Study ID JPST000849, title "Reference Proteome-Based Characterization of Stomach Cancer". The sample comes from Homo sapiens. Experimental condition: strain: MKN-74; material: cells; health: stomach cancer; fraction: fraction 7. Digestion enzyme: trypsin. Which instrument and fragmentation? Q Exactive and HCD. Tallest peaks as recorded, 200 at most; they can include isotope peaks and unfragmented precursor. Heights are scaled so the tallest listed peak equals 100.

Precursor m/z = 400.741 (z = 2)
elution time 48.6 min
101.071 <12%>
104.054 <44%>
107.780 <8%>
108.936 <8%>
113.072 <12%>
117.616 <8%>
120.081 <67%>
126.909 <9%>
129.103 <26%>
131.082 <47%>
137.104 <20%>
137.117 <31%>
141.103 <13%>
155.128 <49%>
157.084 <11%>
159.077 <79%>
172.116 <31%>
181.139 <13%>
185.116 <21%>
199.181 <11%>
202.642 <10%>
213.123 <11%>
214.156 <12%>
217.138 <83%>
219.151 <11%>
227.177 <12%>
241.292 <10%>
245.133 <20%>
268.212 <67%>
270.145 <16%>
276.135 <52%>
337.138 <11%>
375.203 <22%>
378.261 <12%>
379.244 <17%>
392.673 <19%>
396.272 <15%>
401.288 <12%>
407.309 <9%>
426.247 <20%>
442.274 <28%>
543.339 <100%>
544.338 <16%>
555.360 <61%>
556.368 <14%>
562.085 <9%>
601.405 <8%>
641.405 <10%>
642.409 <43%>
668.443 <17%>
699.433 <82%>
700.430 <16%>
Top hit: TGVFQLK(+8) - confident, 99%
Elemental formula: C31[13C]6H61N7[15N]2O10
Monoisotopic mass: 799.4683 Da
Intensity explained: 53%
Cleavages seen: 6 of 6
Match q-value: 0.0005
Taxon: Homo sapiens
Peak assignments: 101.071 Imm-Q, 120.081 Imm-F, 131.082 a2, 137.117 y1-H2O, 155.128 y1, 159.077 b2, 268.212 y2, 276.135 FQ internal, 375.203 VFQ internal, 378.261 y3-H2O, 379.244 y3-NH3, 396.272 y3, 543.339 y4, 544.338 y4 isotope, 642.409 y5, 699.433 y6, 700.430 y6 isotope